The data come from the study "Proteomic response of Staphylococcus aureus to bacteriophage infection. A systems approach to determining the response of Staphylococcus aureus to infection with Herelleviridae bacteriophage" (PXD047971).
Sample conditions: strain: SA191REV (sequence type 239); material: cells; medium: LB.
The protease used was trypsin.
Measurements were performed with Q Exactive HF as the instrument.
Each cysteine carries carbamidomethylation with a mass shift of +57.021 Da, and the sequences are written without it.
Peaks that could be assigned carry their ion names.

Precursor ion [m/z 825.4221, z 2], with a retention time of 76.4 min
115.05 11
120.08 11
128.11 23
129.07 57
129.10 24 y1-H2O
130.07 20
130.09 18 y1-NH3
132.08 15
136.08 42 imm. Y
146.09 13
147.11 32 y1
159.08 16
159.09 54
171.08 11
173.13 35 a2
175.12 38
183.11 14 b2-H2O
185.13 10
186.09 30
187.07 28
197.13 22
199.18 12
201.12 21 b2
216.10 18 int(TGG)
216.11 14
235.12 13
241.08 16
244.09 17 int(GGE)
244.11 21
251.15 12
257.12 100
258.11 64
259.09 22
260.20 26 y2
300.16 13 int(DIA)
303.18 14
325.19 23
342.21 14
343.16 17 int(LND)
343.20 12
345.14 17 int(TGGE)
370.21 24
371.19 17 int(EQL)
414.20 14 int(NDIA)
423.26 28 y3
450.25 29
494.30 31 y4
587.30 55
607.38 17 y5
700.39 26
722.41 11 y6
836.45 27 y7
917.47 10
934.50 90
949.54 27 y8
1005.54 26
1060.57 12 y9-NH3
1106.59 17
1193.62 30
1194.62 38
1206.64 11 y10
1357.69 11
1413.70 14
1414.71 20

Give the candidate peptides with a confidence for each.
VTGGEEQLNDIAYLK (confidence 0.99)

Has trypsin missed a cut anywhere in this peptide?
Zero missed sites.

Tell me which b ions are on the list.
b2.

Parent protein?
YbbR-like domain-containing protein (G6X74_13150, A0A6G4ZN26), residues 164 to 178 (not unique: other genes encoding it, 6).